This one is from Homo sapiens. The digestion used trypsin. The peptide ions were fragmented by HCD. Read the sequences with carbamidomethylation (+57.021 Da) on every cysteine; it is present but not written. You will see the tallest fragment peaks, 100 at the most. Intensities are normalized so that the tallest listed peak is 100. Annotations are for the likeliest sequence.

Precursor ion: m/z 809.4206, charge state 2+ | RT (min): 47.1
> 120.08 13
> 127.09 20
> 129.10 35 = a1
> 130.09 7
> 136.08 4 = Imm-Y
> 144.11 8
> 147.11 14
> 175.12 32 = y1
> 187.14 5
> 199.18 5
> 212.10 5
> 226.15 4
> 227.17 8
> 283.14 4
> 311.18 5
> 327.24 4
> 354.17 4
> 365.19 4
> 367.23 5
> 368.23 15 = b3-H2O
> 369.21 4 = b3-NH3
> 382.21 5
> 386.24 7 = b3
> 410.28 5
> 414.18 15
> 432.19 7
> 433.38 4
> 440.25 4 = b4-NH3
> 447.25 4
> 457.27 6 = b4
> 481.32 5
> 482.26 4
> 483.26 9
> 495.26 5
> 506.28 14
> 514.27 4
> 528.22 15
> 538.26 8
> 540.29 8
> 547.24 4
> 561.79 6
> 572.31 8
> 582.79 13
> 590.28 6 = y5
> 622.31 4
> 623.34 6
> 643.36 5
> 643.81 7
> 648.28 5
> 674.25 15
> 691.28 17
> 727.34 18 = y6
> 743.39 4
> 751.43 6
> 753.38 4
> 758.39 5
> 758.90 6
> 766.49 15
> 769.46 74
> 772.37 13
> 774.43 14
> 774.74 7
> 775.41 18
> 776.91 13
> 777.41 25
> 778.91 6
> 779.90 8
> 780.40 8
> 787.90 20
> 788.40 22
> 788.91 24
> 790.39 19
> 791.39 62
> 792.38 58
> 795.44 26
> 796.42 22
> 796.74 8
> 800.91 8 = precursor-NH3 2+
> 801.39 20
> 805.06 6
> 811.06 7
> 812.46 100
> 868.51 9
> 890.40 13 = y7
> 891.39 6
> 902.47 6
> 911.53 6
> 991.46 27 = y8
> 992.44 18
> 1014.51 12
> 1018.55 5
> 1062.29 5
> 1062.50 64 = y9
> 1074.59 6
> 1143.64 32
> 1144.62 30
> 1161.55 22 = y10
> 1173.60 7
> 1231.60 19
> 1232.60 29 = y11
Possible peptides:
* [Carbamyl]-LTKAVATYHANTER (confidence 0.99)
Mods: carbamylation on the N-terminus
Formula: C69H112N22O23
Calculated monoisotopic mass: 1616.8271 Da
Mass error: -0.3 ppm
From protein: SWI/SNF-related matrix-associated actin-dependent regulator of chromatin subfamily A member 4 (SMARCA4, P51532)
Organism: Homo sapiens
Residues the ladder does not order: L1-K3, A10-E13